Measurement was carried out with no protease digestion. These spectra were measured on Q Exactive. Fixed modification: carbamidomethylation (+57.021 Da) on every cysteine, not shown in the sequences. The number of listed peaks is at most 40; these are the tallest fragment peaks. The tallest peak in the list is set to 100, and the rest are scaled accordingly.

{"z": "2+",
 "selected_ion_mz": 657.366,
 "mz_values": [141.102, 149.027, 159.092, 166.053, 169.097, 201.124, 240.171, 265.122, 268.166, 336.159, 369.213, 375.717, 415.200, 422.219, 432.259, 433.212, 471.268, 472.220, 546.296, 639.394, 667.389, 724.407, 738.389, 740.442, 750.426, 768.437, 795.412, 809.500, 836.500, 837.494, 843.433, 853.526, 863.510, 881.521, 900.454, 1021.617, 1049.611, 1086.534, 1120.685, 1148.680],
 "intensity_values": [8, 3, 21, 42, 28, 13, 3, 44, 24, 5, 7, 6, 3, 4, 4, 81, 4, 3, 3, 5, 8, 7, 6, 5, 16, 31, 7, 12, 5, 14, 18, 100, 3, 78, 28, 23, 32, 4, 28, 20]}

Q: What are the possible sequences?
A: RLNSPVTIPAVM(ox) - very high

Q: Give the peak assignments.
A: {"141.102": "int(PA-CO)", "166.053": "y1", "169.097": "int(PA)", "201.124": "y2-CH4SO", "265.122": "y2", "268.166": "int(PAV)", "336.159": "y3", "369.213": "y4-CH4SO", "375.717": "b7-H2O 2+", "415.200": "y4-H2O", "432.259": "b8-H2O 2+", "433.212": "y4", "471.268": "b4", "546.296": "y5", "639.394": "a6", "667.389": "b6", "740.442": "a7", "750.426": "b7-H2O", "768.437": "b7", "853.526": "a8", "863.510": "b8-H2O", "881.521": "b8", "1021.617": "a10", "1049.611": "b10", "1120.685": "a11", "1148.680": "b11"}

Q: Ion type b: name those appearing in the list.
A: b4, b6, b7, b8, b10 and b11.

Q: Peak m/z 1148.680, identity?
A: m/z 1148.680, ion b11, the first 11 residues (RLNSPVTIPAV), charge 1+.